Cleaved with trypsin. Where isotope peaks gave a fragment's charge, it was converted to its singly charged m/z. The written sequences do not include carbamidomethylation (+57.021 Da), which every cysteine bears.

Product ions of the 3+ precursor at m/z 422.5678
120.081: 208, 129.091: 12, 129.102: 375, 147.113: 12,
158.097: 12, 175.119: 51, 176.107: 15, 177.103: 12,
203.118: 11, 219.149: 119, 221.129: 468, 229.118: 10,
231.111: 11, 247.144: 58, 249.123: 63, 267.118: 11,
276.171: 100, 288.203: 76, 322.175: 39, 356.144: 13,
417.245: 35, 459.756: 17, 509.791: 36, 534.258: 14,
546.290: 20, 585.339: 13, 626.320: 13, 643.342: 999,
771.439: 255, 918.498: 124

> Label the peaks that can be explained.
y1 +R = 175.119, y2 +L = 288.203, y3 +E = 417.245, y4 +E = 546.290, y5 +P = 643.342, y5++ = 322.175, y6 +K = 771.439, y7 +F = 918.498, y7++ = 459.756, b2 +TF = 249.123, y5-NH3 = 626.320, b2-H2O = 231.111, a2 = 221.129, internal-FV-CO = 219.149, internal-FV = 247.144, internal-FK = 276.171, internal-PEE = 356.144, imm. F = 120.081

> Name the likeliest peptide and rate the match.
TFVFKPEELR
Estimated confidence: 99%
Also possible: none close

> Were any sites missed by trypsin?
Zero missed sites.

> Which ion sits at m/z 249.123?
The peak at m/z 249.123 is assigned to b2, which represents the first 2 residues (TF), charge 1+.